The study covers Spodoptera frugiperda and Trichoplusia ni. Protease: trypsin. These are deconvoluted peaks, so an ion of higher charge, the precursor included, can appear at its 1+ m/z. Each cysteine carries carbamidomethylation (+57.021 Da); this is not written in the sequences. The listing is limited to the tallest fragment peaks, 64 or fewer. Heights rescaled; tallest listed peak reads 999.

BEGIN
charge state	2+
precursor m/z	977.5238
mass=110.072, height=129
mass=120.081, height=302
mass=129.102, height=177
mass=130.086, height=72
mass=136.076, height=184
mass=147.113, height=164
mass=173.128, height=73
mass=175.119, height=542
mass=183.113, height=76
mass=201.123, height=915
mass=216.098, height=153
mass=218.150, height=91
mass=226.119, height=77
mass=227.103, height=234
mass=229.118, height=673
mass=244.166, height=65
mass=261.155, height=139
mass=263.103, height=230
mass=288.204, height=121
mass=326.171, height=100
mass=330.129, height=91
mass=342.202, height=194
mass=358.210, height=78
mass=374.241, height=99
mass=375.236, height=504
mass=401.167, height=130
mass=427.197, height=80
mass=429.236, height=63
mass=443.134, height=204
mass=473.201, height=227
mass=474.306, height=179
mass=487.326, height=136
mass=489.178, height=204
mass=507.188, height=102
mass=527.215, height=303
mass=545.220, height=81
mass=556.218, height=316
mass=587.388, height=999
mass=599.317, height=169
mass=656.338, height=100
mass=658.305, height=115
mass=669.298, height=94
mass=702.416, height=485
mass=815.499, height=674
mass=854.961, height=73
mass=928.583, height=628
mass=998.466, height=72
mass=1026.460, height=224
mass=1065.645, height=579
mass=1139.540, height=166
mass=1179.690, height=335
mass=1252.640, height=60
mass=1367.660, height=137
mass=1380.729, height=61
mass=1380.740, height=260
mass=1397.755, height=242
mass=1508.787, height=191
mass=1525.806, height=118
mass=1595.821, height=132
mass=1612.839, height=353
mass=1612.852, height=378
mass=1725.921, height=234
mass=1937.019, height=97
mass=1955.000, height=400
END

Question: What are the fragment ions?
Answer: 587.388 y5, 201.123 a2, 815.499 y7, 229.118 b2, 928.583 y8, 1065.645 y9, 175.119 y1, 375.236 y3, 702.416 y6, 1612.839 y13, 1179.690 y10, 1397.755 y11, 1725.921 y14, 1026.460 b8, 342.202 b3, 1508.787 y12-NH3, 474.306 y4, 1139.540 b9, 216.098 internal SQ, 1367.660 b11, 1595.821 y13-NH3, 110.072 H immonium, 288.204 y2, 1525.806 y12, 358.210 y3-NH3, 854.961 y14-NH3^2+, 998.466 a8, 429.236 b4, 1380.729 y11-NH3, 1252.640 b10

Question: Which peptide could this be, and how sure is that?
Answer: DILSQW[Dioxidation]NHLLDLVSLR - 0.90

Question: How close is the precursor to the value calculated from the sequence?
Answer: The m/z calculates to 977.5233, so the error is +0.5 ppm.